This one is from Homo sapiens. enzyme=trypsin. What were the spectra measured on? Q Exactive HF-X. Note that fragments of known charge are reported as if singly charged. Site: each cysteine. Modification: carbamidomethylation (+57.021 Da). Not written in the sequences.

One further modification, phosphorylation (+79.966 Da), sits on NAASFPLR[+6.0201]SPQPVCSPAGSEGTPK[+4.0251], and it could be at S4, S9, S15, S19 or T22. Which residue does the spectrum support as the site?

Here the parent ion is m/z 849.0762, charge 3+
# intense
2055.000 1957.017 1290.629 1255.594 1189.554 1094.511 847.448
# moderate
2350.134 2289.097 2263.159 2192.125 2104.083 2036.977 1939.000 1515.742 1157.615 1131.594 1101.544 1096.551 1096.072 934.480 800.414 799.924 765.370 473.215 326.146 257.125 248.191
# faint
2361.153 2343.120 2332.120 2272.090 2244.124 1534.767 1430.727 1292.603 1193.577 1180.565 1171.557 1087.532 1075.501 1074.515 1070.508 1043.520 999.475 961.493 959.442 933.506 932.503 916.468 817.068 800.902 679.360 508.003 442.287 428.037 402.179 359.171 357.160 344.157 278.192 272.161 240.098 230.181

S9 is the modified position, so the peptide reads NAASFPLR[+6.0201]S[+79.9663]PQPVCSPAGSEGTPK[+4.0251]. S9, not S4, is consistent with b4 at 344.157, y20(2+) at 1101.544 and y19 at 2055.000. Checked against y11 at 1094.511, b11 at 1255.594 and y13 at 1290.629: S9 fits, no fit for S15. Ion(s) y9 at 847.448, y11 at 1094.511 and y13 at 1290.629: match for S9, no match for S19.

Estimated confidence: confident
Fragment matches:
ion	m/z
y2-H2O	230.181
b3-NH3	240.098
y2	248.191
b3	257.125
b4-H2O	326.146
b4	344.157
internal PVC	357.160
b5-H2O	473.215
y7	679.360
b15-H3PO4(2+)	800.902
y9	847.448
y10-H2O	916.468
b9-H3PO4	932.503
b9-H3PO4 M+1	933.506
y10	934.480
y11	1094.511
y21-H3PO4(2+)	1096.072
y20(2+)	1101.544
y22-H3PO4(2+)	1131.594
b11-H3PO4	1157.615
y22-H2O(2+)	1171.557
y22(2+)	1180.565
y12	1193.577
b11	1255.594
y13	1290.629
y15	1515.742
y19-H3PO4	1957.017
y19-H2O	2036.977
y19	2055.000
y20-H3PO4	2104.083
y21-NH3	2272.090
y21	2289.097
y22-NH3	2343.120